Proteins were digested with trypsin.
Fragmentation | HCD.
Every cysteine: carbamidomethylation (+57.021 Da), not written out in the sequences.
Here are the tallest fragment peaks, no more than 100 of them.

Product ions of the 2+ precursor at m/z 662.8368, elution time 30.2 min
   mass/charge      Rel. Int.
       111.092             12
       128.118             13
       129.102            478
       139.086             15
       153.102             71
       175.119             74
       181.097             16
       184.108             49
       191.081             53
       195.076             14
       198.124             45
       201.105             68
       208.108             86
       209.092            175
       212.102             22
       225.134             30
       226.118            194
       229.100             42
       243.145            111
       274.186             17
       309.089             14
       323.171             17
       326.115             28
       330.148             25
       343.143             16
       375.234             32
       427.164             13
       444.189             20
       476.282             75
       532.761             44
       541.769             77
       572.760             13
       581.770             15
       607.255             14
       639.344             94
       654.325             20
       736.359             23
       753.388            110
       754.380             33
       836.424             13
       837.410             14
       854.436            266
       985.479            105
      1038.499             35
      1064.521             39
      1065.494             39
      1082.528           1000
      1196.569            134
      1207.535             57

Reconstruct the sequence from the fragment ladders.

The precursor at m/z 662.8368 with charge 2+ has a neutral mass of 1323.659 Da.

Reading from the C-terminal end, the y series starts at water plus a proton (19.018):
y1 175.119: +156.101 = R
y2 274.186: +99.067 = V
y3 375.234: +101.048 = T
y4 476.282: +101.048 = T
y5 639.344: +163.062 = Y
y6 753.388: +114.044 = N
y7 854.436: +101.048 = T
y8 985.479: +131.043 = M
y9 1082.528: +97.049 = P
y10 1196.569: +114.041 = N
From the final y ion to the full peptide (MH+): 128.10 = K

The sequence assigned to this spectrum is KNPMTNYTTVR, and its computed mass is 1323.661 Da.

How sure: almost certain
Marked peaks: 175.119 = y1+ | 184.108 = int NP-CO | 201.105 = int PM-CO | 212.102 = int NP | 225.134 = b2-H2O+ | 226.118 = b2-NH3+ | 229.100 = int PM | 243.145 = b2+ | 274.186 = y2+ | 323.171 = b3-NH3+ | 330.148 = int PMT | 343.143 = int NPM | 375.234 = y3+ | 444.189 = int NPMT | 476.282 = y4+ | 532.761 = y9-H2O++ | 541.769 = y9++ | 607.255 = int PMTNY | 639.344 = y5+ | 654.325 = precursor-NH3++ | 736.359 = y6-NH3+ | 753.388 = y6+ | 836.424 = y7-H2O+ | 837.410 = y7-NH3+ | 854.436 = y7+ | 985.479 = y8+ | 1064.521 = y9-H2O+ | 1065.494 = y9-NH3+ | 1082.528 = y9+ | 1196.569 = y10+